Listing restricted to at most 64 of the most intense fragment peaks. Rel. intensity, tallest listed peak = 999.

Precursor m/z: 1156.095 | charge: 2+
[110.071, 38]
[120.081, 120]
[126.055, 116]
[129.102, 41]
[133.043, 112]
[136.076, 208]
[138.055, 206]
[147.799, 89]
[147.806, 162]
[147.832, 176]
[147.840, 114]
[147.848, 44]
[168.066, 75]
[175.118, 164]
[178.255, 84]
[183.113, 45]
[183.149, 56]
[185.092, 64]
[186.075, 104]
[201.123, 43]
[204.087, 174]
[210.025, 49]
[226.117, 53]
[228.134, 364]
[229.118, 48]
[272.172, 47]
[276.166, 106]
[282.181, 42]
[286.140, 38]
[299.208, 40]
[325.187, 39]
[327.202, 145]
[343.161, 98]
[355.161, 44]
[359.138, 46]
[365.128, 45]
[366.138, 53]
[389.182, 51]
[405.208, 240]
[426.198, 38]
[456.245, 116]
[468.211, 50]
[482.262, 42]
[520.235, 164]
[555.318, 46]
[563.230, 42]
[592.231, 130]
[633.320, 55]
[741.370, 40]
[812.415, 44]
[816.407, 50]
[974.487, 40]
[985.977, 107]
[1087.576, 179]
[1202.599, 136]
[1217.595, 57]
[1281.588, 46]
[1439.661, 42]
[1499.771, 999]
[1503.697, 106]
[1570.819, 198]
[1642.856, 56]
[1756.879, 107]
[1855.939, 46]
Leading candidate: LNVEVDAAPTVDLNQVLN(+0.98)ETR
How sure: 99%
Other candidates: nothing close
PTMs: deamidation on N18 | Calculated mass: 2310.1703 Da | Cleavages seen: 14 of 20 | Source protein: Keratin, type I cuticular Ha3-I (KRT33A, O76009) | Location: 209-229 | Protein's organism: Homo sapiens | Stretches of unproven order: L1-N2, D6-A7, P9-V11, N14-V16
Peak assignments:
m/z 175.118: y1 +R
m/z 276.166: y2 +T
m/z 405.208: y3 +E
m/z 520.235: y4 +N(+0.98)
m/z 633.320: y5 +L
m/z 974.487: y8 +NQV
m/z 1087.576: y9 +L
m/z 1202.599: y10 +D
m/z 1499.771: y13 +PTV
m/z 1570.819: y14 +A
m/z 1756.879: y16 +DA
m/z 1855.939: y17 +V
m/z 228.134: b2 +LN
m/z 327.202: b3 +V
m/z 456.245: b4 +E
m/z 555.318: b5 +V
m/z 741.370: b7 +DA
m/z 812.415: b8 +A
m/z 299.208: a3
m/z 183.113: int. TV-H2O
m/z 201.123: int. TV
m/z 229.118: int. VE
m/z 286.140: int. VDA
m/z 343.161: int. NVE
m/z 355.161: int. DAAP

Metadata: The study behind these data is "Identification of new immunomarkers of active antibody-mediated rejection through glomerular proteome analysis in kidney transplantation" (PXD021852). Species: Homo sapiens. Conditions of this sample: material: laser-microdissected glomeruli from FFPE kidney allograft biopsy. Proteins were subjected to digestion with trypsin. Analysis was carried out on Orbitrap Fusion Lumos.